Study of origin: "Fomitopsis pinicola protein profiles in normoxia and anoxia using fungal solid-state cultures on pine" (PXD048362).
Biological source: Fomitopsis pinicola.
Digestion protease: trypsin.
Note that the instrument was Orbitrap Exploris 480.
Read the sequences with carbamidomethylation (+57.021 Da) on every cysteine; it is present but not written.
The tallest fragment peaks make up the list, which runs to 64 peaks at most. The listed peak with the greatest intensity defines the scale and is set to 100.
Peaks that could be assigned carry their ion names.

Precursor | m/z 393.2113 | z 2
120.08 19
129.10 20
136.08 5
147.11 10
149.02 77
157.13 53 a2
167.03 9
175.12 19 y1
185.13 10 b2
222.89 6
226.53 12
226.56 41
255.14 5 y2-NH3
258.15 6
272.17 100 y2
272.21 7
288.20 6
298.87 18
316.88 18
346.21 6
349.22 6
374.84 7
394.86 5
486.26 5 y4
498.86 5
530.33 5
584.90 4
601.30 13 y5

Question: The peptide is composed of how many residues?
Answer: 7 residues long.

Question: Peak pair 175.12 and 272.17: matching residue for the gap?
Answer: Measured gap 97.05 versus residue mass 97.05: a match to proline (P).

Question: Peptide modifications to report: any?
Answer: Negative.

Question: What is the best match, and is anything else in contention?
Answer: ALDVDPR
ID confidence: good, 95%

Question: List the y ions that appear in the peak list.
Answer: y1, y2, y4 and y5.